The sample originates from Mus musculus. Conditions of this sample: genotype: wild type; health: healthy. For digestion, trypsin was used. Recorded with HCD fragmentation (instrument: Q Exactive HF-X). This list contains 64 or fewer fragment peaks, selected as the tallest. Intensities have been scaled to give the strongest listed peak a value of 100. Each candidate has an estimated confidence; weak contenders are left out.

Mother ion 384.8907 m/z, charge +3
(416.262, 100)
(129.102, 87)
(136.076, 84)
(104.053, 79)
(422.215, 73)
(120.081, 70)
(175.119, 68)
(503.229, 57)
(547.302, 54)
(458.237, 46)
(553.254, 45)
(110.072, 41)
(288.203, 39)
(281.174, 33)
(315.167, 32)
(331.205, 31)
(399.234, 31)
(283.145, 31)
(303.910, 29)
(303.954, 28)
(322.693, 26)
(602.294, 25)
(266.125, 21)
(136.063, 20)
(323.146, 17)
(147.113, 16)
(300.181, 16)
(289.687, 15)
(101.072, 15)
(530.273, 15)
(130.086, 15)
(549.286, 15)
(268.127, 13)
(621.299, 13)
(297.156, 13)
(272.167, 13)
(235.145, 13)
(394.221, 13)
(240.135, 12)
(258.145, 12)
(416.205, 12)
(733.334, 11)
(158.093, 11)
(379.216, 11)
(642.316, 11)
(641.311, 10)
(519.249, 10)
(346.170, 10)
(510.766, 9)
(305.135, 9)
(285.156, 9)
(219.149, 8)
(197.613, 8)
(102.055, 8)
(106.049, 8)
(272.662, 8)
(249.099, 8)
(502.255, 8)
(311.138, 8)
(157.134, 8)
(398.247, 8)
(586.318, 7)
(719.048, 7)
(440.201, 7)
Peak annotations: 175.12 [y1], 288.20 [y2], 416.26 [y3], 547.30 [y4], 129.10 [b2(2+)], 158.09 [y1-NH3], 399.23 [y3-NH3], 530.27 [y4-NH3], 379.22 [parent-NH3(3+)], 101.07 [imm(Q)], 104.05 [imm(M)], 136.08 [imm(Y)]
Candidate: KKVSYMQLR
Match confidence: almost certain
Mods: none
Formula: C51H89N15O13S
Precursor error: +1.5 ppm
Intensity explained: 37%
Protein's organism: Mus musculus